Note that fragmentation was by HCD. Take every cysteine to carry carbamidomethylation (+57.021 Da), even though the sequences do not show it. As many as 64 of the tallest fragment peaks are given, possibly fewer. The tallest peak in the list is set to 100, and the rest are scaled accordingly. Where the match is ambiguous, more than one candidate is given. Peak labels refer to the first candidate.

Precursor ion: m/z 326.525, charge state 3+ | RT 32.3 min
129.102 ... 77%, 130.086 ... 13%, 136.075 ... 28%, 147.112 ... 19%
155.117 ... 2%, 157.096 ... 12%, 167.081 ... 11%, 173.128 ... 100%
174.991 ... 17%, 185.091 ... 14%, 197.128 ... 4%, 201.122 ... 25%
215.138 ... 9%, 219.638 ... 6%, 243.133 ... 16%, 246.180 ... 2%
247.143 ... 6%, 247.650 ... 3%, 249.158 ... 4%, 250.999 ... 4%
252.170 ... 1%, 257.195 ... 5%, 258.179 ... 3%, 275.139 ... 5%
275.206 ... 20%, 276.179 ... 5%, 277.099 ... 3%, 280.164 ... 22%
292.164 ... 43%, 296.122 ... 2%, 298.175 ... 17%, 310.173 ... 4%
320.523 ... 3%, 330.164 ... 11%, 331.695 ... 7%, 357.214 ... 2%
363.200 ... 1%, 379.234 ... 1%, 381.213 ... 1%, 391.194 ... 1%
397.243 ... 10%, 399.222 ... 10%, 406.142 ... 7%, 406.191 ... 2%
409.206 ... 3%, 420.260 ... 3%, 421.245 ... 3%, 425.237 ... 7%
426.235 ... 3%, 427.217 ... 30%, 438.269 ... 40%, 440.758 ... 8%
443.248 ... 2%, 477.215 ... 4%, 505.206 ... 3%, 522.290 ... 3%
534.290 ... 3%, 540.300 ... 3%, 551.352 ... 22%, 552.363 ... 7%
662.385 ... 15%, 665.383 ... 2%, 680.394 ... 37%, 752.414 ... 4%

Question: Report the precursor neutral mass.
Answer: M = (m/z − 1.00728) × 3 = 976.553 Da.

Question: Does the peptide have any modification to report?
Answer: Negative.

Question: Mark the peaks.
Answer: [(147.11, "y1"), (275.21, "y2"), (438.27, "y3"), (219.64, "y3++"), (551.35, "y4"), (276.18, "y4++"), (680.39, "y5"), (397.24, "y6++"), (440.76, "y7++"), (185.09, "b2"), (298.18, "b3"), (427.22, "b4"), (540.30, "b5"), (129.10, "y1-H2O"), (130.09, "y1-NH3"), (257.20, "y2-H2O"), (258.18, "y2-NH3"), (420.26, "y3-H2O"), (421.25, "y3-NH3"), (662.39, "y5-H2O"), (331.70, "y5-H2O++"), (167.08, "b2-H2O"), (280.16, "b3-H2O"), (409.21, "b4-H2O"), (522.29, "b5-H2O"), (157.10, "a2"), (399.22, "a4"), (320.52, "precursor-H2O+++"), (173.13, "internal SL-CO"), (201.12, "internal SL"), (215.14, "internal LE-CO"), (243.13, "internal LE"), (292.16, "internal YK"), (330.16, "internal SLE"), (443.25, "internal SLEI"), (534.29, "internal EIYK"), (136.08, "imm. Y")]

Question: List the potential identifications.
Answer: PSLEIYKK
Conf.: secure, 99%